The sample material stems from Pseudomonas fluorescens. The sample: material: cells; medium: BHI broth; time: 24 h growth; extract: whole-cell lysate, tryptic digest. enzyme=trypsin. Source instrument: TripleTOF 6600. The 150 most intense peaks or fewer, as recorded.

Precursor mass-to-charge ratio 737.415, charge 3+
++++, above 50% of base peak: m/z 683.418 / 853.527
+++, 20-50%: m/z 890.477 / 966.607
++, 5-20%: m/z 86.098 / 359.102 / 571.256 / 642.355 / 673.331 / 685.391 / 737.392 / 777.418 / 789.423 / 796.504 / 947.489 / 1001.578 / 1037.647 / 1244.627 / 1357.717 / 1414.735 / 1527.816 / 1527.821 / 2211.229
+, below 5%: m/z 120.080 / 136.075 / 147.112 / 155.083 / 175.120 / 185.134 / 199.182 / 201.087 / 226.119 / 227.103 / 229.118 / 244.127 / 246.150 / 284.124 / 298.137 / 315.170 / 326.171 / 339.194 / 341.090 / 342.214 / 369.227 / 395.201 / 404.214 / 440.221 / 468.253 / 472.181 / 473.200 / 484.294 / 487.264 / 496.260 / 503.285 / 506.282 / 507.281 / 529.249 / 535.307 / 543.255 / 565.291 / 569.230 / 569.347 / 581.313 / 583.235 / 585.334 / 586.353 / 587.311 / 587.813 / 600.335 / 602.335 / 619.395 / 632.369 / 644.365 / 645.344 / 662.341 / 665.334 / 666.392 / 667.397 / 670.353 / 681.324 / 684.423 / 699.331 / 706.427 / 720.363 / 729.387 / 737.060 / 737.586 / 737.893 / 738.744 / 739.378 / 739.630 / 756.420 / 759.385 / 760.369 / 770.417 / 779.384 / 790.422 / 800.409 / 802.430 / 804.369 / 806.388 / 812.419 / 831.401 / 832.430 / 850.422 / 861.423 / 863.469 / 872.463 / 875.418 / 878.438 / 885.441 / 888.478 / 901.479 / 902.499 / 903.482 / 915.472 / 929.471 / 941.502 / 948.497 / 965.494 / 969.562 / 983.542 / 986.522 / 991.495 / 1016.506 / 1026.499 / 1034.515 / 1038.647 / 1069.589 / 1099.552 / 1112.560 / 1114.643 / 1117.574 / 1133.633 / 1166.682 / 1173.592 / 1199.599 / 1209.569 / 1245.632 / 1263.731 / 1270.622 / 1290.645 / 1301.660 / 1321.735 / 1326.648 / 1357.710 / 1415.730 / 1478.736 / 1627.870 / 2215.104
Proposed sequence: GHLSPLDGLGPEAIGIPQLVAR
Estimated probability: 99%
Modified residues: none | Elemental formula: C99H164N28O29 | Monoisotopic mass: 2209.2219 Da | Intensity explained: 59% | Backbone bonds with an ion: 11 of 21 | Source protein: Recombination protein RecR (recR, C3JXP7) | Precursor neutral mass: 2209.223 Da | Residues whose order the peaks leave open: G1-S4, P5-D7, G8-L9, P17-A21
Peaks accounted for: {"175.120": "y1", "683.418": "y6", "342.214": "y6++", "796.504": "y7", "853.527": "y8", "966.607": "y9", "1037.647": "y10", "1166.682": "y11", "1263.731": "y12", "632.369": "y12++", "395.201": "b4", "720.363": "b7", "890.477": "b9", "947.489": "b10", "1173.592": "b12", "1244.627": "b13", "1357.710": "b14", "1414.735": "b15", "1527.816": "b16", "569.347": "y5-NH3", "666.392": "y6-NH3", "759.385": "b8-H2O", "872.463": "b9-H2O", "929.471": "b10-H2O", "670.353": "b14-H2O++", "155.083": "internal-GP", "201.087": "internal-EA", "226.119": "internal-PQ", "227.103": "internal-PE", "229.118": "internal-LD", "284.124": "internal-GPE", "298.137": "internal-PEA", "326.171": "internal-PLD", "86.098": "imm. L/I", "684.423": "y6 isotope", "948.497": "b10 isotope", "1038.647": "y10 isotope", "1245.632": "b13 isotope", "1415.730": "b15 isotope"}